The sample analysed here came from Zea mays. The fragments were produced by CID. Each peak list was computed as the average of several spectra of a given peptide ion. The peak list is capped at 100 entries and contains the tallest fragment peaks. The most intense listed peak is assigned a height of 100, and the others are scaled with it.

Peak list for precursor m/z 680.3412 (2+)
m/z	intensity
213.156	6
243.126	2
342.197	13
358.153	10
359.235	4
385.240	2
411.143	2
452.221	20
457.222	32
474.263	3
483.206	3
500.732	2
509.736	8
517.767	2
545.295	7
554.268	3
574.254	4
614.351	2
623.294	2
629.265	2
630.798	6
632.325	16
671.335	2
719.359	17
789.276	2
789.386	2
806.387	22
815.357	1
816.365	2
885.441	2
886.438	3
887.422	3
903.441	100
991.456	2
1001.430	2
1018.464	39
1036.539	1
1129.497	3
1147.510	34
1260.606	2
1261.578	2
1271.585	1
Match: VLEDPSSSADALR (firm, 99%)
PTMs: none
Theoretical neutral mass: 1358.6678 Da
Matched intensity: 92%
Identified fragments:
  359.235 y3
  474.263 y4
  545.295 y5
  632.325 y6
  719.359 y7
  806.387 y8
  903.441 y9
  452.221 y9(2+)
  1018.464 y10
  509.736 y10(2+)
  1147.510 y11
  574.254 y11(2+)
  1260.606 y12
  630.798 y12(2+)
  213.156 b2
  342.197 b3
  457.222 b4
  554.268 b5
  815.357 b8
  1001.430 b10
  885.441 y9-H2O
  500.732 y10-H2O(2+)
  1129.497 y11-H2O
  623.294 b6-H2O
  671.335 precursor-H2O(2+)
  243.126 int. LE
  358.153 int. LED